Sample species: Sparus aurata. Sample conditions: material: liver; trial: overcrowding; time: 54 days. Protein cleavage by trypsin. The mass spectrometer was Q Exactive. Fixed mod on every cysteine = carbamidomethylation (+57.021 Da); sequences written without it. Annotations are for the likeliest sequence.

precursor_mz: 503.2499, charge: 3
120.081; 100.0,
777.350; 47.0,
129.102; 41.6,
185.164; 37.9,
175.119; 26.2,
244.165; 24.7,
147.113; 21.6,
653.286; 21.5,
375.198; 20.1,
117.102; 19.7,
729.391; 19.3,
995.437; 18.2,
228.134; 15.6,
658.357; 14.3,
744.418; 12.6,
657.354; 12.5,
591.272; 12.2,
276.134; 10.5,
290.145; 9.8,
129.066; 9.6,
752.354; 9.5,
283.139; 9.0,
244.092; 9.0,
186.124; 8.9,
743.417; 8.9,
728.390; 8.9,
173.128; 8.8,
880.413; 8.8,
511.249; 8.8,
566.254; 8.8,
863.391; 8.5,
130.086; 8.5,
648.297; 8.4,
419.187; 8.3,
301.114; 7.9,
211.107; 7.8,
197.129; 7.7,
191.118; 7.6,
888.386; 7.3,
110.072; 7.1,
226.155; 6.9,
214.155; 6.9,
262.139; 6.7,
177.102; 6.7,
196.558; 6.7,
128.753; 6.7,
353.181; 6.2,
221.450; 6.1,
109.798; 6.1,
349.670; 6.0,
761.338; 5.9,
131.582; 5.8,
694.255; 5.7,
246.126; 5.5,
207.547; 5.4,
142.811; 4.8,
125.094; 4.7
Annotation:
- y1 +R, 175.119
- y2 +D, 290.145
- y3 +E, 419.187
- y4 +F, 566.254
- y5 +S, 653.286
- y6 +V, 752.354
- y7 +Q, 880.413
- y8 +D, 995.437
- y11++ +DGK, 648.297
- y7-NH3, 863.391
- a2, 185.164
- immonium F, 120.081
Possible identities: {"VLDGKDQVSFEDR": "near certain"}
Error: -2.4 ppm
Bond coverage: 9 of 12
Organism: Sparus aurata
Order not shown by the fragments: V1-L2, D3-K5